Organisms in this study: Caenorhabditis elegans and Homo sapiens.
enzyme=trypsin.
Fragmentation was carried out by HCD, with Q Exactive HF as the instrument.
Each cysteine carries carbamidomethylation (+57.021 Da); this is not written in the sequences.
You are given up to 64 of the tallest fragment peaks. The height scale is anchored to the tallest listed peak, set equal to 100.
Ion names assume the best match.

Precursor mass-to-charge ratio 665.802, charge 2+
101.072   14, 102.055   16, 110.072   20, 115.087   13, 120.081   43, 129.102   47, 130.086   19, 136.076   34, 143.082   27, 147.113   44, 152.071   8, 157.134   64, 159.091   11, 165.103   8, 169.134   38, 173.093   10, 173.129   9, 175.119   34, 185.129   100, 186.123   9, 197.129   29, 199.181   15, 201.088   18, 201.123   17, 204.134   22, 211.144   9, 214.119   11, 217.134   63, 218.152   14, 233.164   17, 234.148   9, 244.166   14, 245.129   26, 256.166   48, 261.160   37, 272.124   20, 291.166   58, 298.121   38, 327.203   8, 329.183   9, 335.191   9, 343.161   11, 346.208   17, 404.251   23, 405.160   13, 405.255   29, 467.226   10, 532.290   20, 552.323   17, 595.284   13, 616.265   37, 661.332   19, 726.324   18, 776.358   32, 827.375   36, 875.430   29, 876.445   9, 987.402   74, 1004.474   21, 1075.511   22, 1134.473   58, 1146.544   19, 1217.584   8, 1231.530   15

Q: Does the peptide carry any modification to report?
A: No, there is none to report.

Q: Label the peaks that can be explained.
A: 175.12 is y1 | 467.23 is y3 | 595.28 is y4 | 726.32 is y5 | 827.38 is y6 | 987.40 is y7 | 1134.47 is y8 | 1231.53 is y9 | 616.27 is y9^2+ | 197.13 is b2 | 169.13 is a2 | 405.16 is int PFC | 101.07 is immonium Q | 102.06 is immonium E | 120.08 is immonium F | 136.08 is immonium Y

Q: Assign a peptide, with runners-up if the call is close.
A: VPFCTMQYER (confidence 0.99)
Probably co-isolated: LAAAEVDEWQAK, charge 2, m/z 665.84; its peaks: 147.11 is y1 | 185.13 is b2 | 218.15 is y2 | 256.17 is b3 | 327.20 is b4 | 346.21 is y3 | 532.29 is y4 | 661.33 is y5 | 776.36 is y6 | 875.43 is y7 | 1004.47 is y8 | 1075.51 is y9 | 1146.54 is y10 | 1217.58 is y11